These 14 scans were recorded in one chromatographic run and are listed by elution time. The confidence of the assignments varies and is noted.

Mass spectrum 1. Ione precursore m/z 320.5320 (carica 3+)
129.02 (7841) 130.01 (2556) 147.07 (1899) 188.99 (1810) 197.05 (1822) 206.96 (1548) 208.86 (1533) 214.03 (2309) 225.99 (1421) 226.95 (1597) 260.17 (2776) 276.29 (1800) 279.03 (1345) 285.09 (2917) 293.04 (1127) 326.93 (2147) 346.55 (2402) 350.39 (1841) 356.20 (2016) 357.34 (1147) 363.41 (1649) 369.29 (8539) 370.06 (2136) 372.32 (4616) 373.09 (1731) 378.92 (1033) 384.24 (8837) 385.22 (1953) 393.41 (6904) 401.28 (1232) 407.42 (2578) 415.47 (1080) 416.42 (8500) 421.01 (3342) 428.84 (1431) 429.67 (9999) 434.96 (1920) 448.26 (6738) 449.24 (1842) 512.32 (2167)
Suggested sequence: GRVAKGMLK (99%)
Fragment matches: y1 at 147.07 | b2-NH3 at 197.05 | b2 at 214.03 | y2 at 260.17 | b6²⁺ or a3 at 285.09 | b4 at 384.24 | b4+i at 385.22 | b8²⁺ at 407.42 | y4 at 448.26 | y4+i at 449.24 | b5 at 512.32

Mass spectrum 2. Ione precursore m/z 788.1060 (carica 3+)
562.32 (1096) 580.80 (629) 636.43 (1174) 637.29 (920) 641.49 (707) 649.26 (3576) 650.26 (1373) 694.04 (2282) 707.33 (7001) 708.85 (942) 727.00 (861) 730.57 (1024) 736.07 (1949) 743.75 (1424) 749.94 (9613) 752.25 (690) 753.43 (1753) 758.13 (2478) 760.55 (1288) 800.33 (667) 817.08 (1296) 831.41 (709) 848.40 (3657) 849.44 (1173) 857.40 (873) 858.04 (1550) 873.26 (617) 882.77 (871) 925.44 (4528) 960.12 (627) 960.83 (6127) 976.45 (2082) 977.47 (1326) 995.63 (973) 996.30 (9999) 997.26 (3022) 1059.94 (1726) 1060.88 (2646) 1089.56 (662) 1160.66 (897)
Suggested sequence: DKKAASESEKKAIKAKSAASSAR (99%)
Fragment matches: y6 at 562.32 | y12²⁺ at 580.80 | y7 at 649.26 | y7+i at 650.26 | b13²⁺ at 694.04 | y21³⁺ at 707.33 | y14²⁺ at 708.85 | y22³⁺ at 749.94 | b14²⁺ at 758.13 | b8-NH3 at 800.33 | y16²⁺ at 817.08 | y9-NH3 at 831.41 | y9 at 848.40 | y9+i at 849.44 | b16²⁺ at 857.40 | y18²⁺ at 925.44 | y19²⁺ at 960.83 | y10 at 976.45 | y10+i at 977.47 | y20²⁺ at 996.30 | y21²⁺ at 1059.94 | y11 at 1089.56 | y12 at 1160.66

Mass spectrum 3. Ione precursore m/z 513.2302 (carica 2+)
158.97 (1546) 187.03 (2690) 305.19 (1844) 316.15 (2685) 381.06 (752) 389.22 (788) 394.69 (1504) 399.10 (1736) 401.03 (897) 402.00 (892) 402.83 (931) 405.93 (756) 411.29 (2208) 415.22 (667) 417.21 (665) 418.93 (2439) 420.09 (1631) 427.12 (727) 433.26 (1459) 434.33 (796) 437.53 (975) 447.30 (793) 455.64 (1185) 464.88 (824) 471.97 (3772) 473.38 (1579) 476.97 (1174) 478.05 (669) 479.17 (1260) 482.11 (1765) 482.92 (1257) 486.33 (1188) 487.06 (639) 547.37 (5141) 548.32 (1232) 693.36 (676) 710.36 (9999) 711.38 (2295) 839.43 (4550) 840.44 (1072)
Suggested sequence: DAEYNQSAK (99%)
Fragment matches: b2 at 187.03 | y3 at 305.19 | b3 at 316.15 | y4-H2O at 415.22 | y4 at 433.26 | y8²⁺ at 455.64 | b4 at 479.17 | y5 at 547.37 | y5+i at 548.32 | y6 at 710.36 | y6+i at 711.38 | y7 at 839.43 | y7+i at 840.44

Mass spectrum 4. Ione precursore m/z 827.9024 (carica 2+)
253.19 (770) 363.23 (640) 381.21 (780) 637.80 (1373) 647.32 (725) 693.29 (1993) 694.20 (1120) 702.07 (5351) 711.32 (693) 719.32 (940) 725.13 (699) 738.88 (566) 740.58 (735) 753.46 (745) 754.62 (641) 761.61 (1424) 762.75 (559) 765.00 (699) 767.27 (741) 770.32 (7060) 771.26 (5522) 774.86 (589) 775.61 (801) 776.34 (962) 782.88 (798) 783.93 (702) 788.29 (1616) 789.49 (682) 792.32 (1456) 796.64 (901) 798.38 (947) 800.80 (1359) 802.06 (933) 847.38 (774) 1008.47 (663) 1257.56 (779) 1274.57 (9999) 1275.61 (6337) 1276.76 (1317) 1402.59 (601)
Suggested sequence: DHKPSNEAEKARIC(+57.02) (99%)
Fragment matches: b2 at 253.19 | b3-H2O at 363.23 | b3 at 381.21 | y11²⁺ at 637.80 | y5 at 647.32 | y12-H2O²⁺ or y12-NH3²⁺ at 693.29 | y12²⁺ at 702.07 | b13²⁺ at 738.88 | y13-H2O²⁺ at 761.61 | y13²⁺ at 770.32 | y6 at 776.34 | y7 at 847.38 | b9 at 1008.47 | y11-NH3 at 1257.56 | y11 at 1274.57 | y11+i at 1275.61 | y12 at 1402.59

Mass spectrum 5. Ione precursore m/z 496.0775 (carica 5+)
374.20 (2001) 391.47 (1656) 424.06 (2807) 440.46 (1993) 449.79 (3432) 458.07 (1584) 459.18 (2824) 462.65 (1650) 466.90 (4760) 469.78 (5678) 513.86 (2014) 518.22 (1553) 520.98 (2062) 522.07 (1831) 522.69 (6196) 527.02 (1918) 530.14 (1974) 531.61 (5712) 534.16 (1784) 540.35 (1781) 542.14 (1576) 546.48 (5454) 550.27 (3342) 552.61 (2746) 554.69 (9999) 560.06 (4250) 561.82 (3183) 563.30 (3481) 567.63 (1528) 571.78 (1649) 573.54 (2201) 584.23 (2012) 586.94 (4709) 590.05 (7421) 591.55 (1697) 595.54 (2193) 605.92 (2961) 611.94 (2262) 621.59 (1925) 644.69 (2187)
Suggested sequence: DFKERKLLEKQNTVSISERR (75%); alternatively LESKVVTRRTGSGNNYRVGLRN (10%)
The fragments do not clearly separate these candidates.
Fragment matches, taking the likeliest candidate: b3-NH3 or y6²⁺ at 374.20 | y10²⁺ at 595.54

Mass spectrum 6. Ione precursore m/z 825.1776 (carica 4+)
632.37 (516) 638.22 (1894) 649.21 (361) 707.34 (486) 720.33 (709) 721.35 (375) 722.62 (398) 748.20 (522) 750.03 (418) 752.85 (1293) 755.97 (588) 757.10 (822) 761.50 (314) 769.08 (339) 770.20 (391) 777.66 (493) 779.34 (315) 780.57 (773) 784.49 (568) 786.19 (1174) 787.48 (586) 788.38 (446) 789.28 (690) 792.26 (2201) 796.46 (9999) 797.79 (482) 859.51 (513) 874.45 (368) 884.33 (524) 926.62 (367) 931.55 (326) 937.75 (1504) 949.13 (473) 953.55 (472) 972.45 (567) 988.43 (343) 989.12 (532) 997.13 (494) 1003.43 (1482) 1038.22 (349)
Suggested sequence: DASPVSSRASGALGEKGRYIAPHLRAGSGRESG with an M+1 precursor (90%)
Fragment matches: y18³⁺ at 638.22 | y7 at 649.21 | y8 at 720.33 | y8+i at 721.35 | b17²⁺ or y15²⁺ at 786.19

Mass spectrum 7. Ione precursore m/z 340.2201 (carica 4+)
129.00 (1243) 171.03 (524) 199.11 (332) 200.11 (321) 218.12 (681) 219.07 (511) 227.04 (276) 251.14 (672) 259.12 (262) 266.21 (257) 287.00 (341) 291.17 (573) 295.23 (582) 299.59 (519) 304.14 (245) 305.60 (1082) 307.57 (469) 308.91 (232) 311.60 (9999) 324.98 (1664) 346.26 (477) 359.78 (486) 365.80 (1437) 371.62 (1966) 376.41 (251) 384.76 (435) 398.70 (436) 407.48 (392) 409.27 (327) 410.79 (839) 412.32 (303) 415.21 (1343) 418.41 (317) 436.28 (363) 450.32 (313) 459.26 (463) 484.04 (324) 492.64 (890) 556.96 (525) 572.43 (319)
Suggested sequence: DMKGLKILIKAK (99%)
Fragment matches: y1-H2O at 129.00 | y2 at 218.12 | y3 at 346.26 | y10³⁺ at 371.62 | b4-NH3 or y11³⁺ at 415.21 | y4 at 459.26 | y9²⁺ at 492.64 | y5 at 572.43

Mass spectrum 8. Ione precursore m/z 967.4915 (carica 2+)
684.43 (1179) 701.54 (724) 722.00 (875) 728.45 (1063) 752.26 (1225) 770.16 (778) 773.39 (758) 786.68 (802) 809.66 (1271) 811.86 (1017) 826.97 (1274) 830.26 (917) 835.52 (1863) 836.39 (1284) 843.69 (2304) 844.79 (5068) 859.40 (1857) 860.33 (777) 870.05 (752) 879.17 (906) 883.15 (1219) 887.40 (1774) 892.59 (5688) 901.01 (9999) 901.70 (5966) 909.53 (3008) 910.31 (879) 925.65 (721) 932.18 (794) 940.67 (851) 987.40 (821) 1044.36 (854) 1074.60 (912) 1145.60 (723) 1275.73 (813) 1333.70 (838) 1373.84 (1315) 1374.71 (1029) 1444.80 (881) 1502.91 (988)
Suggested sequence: DNLEKKMKGTEVENALN with an M+1 precursor (99%)
Fragment matches: b6 at 728.45 | b15²⁺ at 844.79 | b7 at 859.40 | b7+i at 860.33 | b16²⁺ at 901.01 | y16²⁺ at 909.53 | b8 at 987.40 | b9 at 1044.36 | y10 at 1074.60 | b10 at 1145.60 | y12 at 1333.70 | b12 at 1373.84 | b12+i at 1374.71 | y13-NH3 at 1444.80 | b13 at 1502.91

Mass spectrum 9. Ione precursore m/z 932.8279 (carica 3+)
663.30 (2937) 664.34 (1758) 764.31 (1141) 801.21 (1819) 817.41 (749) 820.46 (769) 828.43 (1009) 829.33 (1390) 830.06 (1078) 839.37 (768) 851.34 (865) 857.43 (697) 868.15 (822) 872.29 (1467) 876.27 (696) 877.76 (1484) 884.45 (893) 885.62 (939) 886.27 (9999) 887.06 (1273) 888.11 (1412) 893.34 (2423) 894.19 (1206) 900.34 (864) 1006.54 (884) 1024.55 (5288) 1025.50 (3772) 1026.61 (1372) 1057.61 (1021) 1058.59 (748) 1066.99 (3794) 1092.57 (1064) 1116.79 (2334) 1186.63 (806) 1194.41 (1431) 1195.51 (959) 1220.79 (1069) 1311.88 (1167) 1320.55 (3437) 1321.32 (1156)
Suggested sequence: DEKIQKDKAEAESKGLPYTPPLSLH with an M+2 precursor (90%)
Fragment matches: y6 at 663.30 | y7 at 764.31 | b14²⁺ at 801.21 | b15-H2O²⁺ at 820.46 | b15²⁺ or a7 at 829.33 | b7-H2O at 839.37 | b7 at 857.43 | b16²⁺ at 886.27 | y9-H2O at 1006.54 | y9 at 1024.55 | y9+i at 1025.50 | b19-H2O²⁺ at 1057.61 | b19²⁺ at 1066.99 | y11 at 1194.41 | y11+i at 1195.51 | b24²⁺ at 1320.55

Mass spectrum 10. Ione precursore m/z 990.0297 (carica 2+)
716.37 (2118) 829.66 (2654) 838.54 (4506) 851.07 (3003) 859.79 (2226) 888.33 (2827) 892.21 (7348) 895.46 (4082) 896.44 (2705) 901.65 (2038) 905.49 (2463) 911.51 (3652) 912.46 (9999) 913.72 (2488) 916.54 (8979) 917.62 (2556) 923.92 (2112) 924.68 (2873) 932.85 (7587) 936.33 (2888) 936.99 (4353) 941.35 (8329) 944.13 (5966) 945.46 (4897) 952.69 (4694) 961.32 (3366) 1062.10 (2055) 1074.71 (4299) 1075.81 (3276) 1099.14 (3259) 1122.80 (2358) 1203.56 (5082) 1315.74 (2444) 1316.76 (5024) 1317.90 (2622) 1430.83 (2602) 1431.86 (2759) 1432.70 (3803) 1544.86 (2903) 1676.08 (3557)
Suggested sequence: DKKIKAQVYQ(+0.98)IDLMNNG (55%)
Fragment matches: b12²⁺ at 716.37 | b14²⁺ at 838.54 | y8-NH3 at 888.33 | b15²⁺ at 895.46 | y8 at 905.49 | b8 at 911.51 | y16²⁺ at 932.85 | b16²⁺ at 952.69 | b9 at 1074.71 | b9+i at 1075.81 | b10 at 1203.56 | b11 at 1316.76 | b11+i at 1317.90 | b12 at 1431.86 | b13 at 1544.86 | b14 at 1676.08

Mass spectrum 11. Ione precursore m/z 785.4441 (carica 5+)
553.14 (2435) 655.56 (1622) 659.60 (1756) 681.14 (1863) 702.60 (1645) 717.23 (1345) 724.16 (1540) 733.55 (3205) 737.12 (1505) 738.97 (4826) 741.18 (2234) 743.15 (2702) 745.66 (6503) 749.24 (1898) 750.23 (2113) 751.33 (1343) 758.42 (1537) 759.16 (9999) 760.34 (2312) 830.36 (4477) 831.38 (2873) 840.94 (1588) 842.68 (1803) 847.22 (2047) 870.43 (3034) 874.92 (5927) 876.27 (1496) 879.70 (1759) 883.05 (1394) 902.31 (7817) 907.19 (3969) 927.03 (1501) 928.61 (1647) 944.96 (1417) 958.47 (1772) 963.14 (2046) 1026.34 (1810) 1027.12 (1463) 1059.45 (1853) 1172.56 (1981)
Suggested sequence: DPSKKYKPFKGIQLPNRQWPNKVLTKAPRWLST with an M+1 precursor (35%); alternatively DPSKKYKPFKGIQLPN(+0.98)RQWPNKVLTKAPRWLST (10%); alternatively DPSKKYKPFKGIQ(+0.98)LPNRQWPNKVLTKAPRWLST (10%); alternatively DPSKKYKPFKGIQLPNRQWPN(+0.98)KVLTKAPRWLST (10%)
Fragment matches, taking the likeliest candidate: y6 at 759.16 | y6+i at 760.34 | y7 at 830.36 | y7+i at 831.38 | b7 at 847.22 | y22³⁺ at 883.05 | y8 at 958.47 | y16²⁺ at 963.14 | y9 at 1059.45 | y10 at 1172.56

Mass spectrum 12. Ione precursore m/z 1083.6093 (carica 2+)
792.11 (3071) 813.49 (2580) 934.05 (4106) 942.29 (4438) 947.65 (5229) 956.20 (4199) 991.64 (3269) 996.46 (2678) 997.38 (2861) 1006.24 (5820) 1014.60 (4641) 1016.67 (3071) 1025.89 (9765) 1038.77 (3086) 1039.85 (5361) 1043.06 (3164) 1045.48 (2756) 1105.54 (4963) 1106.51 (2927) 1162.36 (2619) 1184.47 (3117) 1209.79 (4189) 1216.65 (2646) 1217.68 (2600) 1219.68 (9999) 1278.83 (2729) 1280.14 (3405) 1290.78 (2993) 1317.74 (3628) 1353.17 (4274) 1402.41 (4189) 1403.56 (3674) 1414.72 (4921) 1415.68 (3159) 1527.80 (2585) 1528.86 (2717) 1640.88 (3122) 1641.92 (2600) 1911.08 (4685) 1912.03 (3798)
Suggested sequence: DFLEQSKTRPLVLINGVVH with an M+1 precursor (90%)
Fragment matches: b17²⁺ at 956.20 | y18²⁺ at 1025.89 | b9 at 1105.54 | b9+i at 1106.51 | y11 at 1216.65 | y12 at 1317.74 | b12 at 1414.72 | b12+i at 1415.68 | b13 at 1527.80 | b13+i at 1528.86 | b14 at 1640.88 | b14+i at 1641.92 | b17 at 1911.08 | b17+i at 1912.03

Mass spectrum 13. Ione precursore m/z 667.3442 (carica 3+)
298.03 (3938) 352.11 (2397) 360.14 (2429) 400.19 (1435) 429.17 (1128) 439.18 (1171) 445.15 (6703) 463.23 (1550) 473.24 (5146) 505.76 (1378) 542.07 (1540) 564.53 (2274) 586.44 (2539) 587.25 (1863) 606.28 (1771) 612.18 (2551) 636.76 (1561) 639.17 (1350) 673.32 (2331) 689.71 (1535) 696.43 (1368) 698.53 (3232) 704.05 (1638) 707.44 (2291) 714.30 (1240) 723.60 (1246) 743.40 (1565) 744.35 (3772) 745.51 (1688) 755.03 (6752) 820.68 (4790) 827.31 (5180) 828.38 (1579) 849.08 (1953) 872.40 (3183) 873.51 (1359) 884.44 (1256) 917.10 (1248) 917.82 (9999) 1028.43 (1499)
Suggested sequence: DPSELTAIGSGVQASLIGHF with an M+1 precursor (99%)
Fragment matches: y3 at 360.14 | b4 at 429.17 | y4 at 473.24 | b11-H2O²⁺ or y10-H2O²⁺ at 505.76 | b5 at 542.07 | b12²⁺ at 564.53 | y5 at 586.44 | y6 at 673.32 | b15-H2O²⁺ at 698.53 | b15²⁺ at 707.44 | b7 at 714.30 | y7 at 744.35 | y7+i at 745.51 | b16-H2O²⁺ at 755.03 | b17²⁺ at 820.68 | b8 at 827.31 | b8+i at 828.38 | b18²⁺ at 849.08 | y8 at 872.40 | y8+i at 873.51 | b9 at 884.44 | b19²⁺ at 917.82 | b11 or y10 at 1028.43

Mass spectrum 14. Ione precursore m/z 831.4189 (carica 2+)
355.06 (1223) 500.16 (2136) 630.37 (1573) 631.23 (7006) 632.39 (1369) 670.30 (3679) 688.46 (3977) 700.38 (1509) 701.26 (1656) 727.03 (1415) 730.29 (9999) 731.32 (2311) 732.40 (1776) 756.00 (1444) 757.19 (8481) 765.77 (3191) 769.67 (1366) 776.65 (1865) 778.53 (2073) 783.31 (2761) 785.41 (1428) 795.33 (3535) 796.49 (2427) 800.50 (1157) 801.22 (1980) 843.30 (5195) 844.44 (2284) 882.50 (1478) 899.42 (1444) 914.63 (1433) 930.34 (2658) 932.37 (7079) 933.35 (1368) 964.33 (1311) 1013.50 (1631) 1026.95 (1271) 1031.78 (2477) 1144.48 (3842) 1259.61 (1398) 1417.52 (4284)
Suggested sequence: (+42.01)-DTLQMVISDVDGTLL (90%)
Fragment matches: b4 at 500.16 | b5 at 631.23 | b5+i at 632.39 | b6 at 730.29 | b6+i at 731.32 | b7 at 843.30 | b7+i at 844.44 | b8 at 930.34 | y9 at 932.37 | y9+i at 933.35 | y10-H2O at 1013.50 | b10 at 1144.48 | b11 at 1259.61 | b13 at 1417.52

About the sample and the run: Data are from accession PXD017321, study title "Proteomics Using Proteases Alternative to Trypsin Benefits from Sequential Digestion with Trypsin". Sample source (organism): Schizosaccharomyces pombe OY26. Experimental condition: strain: oy26; material: whole cell lysate; extract: in-gel digest with AspN. The proteins were cleaved with Asp-N. Recorded with CID fragmentation (instrument: LTQ Orbitrap Elite). Fragment masses are of low resolution, good to about 0.5 m/z.